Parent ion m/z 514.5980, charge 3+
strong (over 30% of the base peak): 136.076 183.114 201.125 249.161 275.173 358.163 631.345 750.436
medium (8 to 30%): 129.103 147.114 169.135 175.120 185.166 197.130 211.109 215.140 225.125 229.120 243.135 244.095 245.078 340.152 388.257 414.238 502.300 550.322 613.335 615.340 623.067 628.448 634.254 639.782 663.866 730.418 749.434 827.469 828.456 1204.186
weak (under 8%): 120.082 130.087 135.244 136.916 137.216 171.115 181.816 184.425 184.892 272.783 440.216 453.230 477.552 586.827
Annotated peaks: y1 +K (147.114), y3 +GA (275.173), y4 +I (388.257), y5 +N (502.300), y6 +E (631.345), y7 +V (730.418), y8 +P (827.469), y8++ (414.238), b2 +EV (229.120), b3 +E (358.163), y1-H2O (129.103), y1-NH3 (130.087), y6-H2O (613.335), b2-H2O (211.109), b3-H2O (340.152), a2 (201.125), PV-CO internal (169.135), IG internal (171.115), PV internal (197.130), EL-CO internal (215.140), EL-H2O internal (225.125), EL internal (243.135), EN internal (244.095), ED internal (245.078), PVEN internal (440.216)
Sequence: EVELEDPVENIGAK [very high, 99%]
Formula: C66H108N16O26; Calculated mass: 1540.7621 Da; Bonds covered: 9 of 13; Neutral mass: 1540.772 Da

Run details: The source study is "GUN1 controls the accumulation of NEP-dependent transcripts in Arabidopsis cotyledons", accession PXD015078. The sample analysed here came from Arabidopsis thaliana. Recorded for this sample: strain: Col-0; genotype: wild type; material: seedlings (cotyledons); treatment: lincomycin; time: 6 days after sowing; extract: soluble protein fraction. The protease used was trypsin. Spectra were acquired on Q Exactive.